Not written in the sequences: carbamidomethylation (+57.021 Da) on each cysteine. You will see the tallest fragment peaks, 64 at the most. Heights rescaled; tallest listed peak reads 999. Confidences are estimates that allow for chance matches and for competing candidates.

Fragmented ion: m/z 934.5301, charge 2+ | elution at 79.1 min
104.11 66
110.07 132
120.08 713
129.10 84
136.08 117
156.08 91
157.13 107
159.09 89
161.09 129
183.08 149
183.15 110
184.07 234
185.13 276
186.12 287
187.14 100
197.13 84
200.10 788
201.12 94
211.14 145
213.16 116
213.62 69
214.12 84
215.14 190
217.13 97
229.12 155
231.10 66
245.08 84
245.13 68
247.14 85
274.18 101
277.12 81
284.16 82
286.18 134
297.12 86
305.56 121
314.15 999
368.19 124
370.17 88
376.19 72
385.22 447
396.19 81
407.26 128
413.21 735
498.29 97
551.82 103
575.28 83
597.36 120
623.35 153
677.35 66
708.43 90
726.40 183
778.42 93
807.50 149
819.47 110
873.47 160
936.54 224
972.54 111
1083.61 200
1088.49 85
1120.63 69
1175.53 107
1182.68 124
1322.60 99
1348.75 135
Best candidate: AQNVPLPVSTLVEFVIAA (99%)
Theoretical neutral mass: 1867.0455 Da
Error: +0.1 ppm
Matched intensity: 49%
Bond coverage: 9 of 17
Protein match: Alpha-2-HS-glycoprotein (Ahsg, P29699)
Protein's organism: Mus musculus
Measured neutral mass: 1867.046 Da
Matched peaks: 120.08 is Imm-F | 161.09 is y2 | 183.08 is b2-NH3 | 200.10 is b2 | 274.18 is y3 | 284.16 is internal-PVS | 297.12 is b3-NH3 | 314.15 is b3 | 376.19 is internal-VEF | 385.22 is a4 | 396.19 is b4-NH3 | 407.26 is internal-VPLP | 413.21 is b4 | 498.29 is internal-PVSTL | 597.36 is internal-PVSTLV | 623.35 is b6 | 819.47 is b8 | 1120.63 is b11 | 1348.75 is b13

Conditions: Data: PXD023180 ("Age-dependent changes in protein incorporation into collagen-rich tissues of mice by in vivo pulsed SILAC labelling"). The sample originates from Mus musculus. Conditions of this sample: treatment: pulsed SILAC heavy lysine diet. Enzymatic digestion was performed using trypsin. For these spectra the fragmentation method was HCD.